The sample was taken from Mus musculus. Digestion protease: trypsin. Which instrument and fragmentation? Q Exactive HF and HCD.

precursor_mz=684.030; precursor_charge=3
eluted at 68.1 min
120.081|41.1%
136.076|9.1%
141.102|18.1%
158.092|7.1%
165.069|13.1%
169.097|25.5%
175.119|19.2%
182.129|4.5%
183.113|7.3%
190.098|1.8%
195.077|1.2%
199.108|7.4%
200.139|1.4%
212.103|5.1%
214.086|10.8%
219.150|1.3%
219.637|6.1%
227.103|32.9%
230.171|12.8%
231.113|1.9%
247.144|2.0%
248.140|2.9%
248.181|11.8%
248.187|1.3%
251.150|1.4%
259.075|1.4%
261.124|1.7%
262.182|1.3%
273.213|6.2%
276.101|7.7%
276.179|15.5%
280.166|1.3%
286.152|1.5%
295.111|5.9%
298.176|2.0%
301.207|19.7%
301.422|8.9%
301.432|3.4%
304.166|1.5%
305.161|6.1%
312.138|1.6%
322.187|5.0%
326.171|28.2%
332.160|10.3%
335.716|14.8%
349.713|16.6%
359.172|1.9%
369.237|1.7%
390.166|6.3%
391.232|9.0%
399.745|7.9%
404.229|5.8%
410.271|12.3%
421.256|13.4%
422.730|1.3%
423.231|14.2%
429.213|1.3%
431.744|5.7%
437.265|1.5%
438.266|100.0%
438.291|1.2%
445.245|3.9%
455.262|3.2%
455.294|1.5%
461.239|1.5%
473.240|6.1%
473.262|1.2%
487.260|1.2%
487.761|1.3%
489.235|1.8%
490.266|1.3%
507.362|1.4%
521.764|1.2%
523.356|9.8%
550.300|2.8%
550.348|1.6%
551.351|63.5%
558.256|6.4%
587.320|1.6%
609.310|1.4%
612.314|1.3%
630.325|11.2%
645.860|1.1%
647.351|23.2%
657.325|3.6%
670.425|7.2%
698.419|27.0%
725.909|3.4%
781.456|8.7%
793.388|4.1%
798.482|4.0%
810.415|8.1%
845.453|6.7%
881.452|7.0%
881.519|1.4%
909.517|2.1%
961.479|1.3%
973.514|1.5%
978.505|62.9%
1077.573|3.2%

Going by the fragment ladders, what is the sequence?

The 3+ precursor ion, m/z 684.030, has neutral mass 2049.068 Da.

y ladder, starting at 19.018 for water plus a proton, read from the C-terminus:
y1 175.119: +156.101 = R
y2 322.187: +147.068 = F
y3 421.256: +99.069 = V
y4 550.300: +129.044 = E
y5 647.351: +97.051 = P
y6 810.415: +163.064 = Y
y7 881.452: +71.037 = A
y8 978.505: +97.053 = P
y9 1077.573: +99.068 = V
Step from the last y ion to MH+: 972.50 = residues not identified by this step

b ladder, read from the N-terminal end, beginning with a proton (1.007):
b1 301.207: +300.200 = A with the terminal +229.16
b2 438.266: +137.059 = H
b3 551.351: +113.085 = L/I
b4 698.419: +147.068 = F
b5 845.453: +147.034 = M(+15.99)
b6 973.514: +128.061 = Q

[+229.1629]-AHLFM[+15.9949]QVPAYPEVFR, calculated mass 2049.071 Da, is the peptide that was matched. These steps cannot tell L from I.

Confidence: 0.99
Fragment assignments:
imm F	120.081
imm Y	136.076
int PA-CO	141.102
y1-NH3	158.092
int PA	169.097
y1	175.119
int PE-CO	199.108
int VF-CO	219.150
b2(2+)	219.637
int PE	227.103
whole tag	230.171
int VF	247.144
int HL	251.150
int YP	261.124
a1	273.213
int M[+15.9949]Q	276.101
b3(2+)	276.179
int FM[+15.9949]	295.111
b1	301.207
y2-NH3	305.161
y2	322.187
int PEV	326.171
int PAY	332.160
b4(2+)	349.713
int YPE	390.166
y3-NH3	404.229
a2	410.271
y3	421.256
b5(2+)	423.231
int PAYP	429.213
b2	438.266
int PEVF	473.240
b6(2+)	487.260
b6(2+) M+1	487.761
int YPEV	489.235
a3	523.356
y4	550.300
b3	551.351
int PAYPE	558.256
y5-NH3	630.325
y5	647.351
int PAYPEV	657.325
a4	670.425
b4	698.419
b5-CH4SO	781.456
y6-NH3	793.388
y6	810.415
b5	845.453
y7	881.452
b6-CH4SO	909.517
y8-NH3	961.479
b6	973.514
y8	978.505
y9	1077.573